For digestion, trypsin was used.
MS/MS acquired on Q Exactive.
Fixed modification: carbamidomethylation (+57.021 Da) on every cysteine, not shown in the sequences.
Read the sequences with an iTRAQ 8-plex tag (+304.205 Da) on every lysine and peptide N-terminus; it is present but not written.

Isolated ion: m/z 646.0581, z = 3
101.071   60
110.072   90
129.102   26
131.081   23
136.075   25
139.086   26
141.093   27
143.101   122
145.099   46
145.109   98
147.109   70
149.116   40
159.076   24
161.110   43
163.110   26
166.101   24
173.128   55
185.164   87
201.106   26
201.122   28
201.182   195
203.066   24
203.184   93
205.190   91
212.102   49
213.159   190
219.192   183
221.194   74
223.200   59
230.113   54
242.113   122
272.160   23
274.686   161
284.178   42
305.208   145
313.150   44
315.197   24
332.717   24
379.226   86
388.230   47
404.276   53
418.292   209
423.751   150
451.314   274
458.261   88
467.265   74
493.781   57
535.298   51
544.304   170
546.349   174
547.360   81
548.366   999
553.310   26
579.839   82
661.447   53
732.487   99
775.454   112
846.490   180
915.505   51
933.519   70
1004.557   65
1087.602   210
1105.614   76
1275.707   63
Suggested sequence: LQTQASATVAIPK - 99%
Monoisotopic mass: 1935.1614 Da | Mass error: -4.6 ppm | Explained intensity: 52% | Backbone bonds with an ion: 10 of 12 | Observed mass: 1935.152 Da | Stretches of unproven order: T3-Q4, T8-V9
Ions assigned: 548.366 -> y2; 451.314 -> y1; 1087.602 -> b8-H2O; 418.292 -> b1; 846.490 -> b5; 546.349 -> b2; 274.686 -> y2²⁺; 305.208 -> cleaved tag; 775.454 -> b4; 732.487 -> y4; 933.519 -> b6; 1004.557 -> b7; 1275.707 -> b10; 101.071 -> immonium Q; 173.128 -> int(TV-CO); 230.113 -> int(QT); 661.447 -> y3; 915.505 -> b6-H2O; 212.102 -> int(QT-H2O); 201.122 -> int(TV); 159.076 -> int(AS); 272.160 -> int(ATV); 131.081 -> int(AS-CO)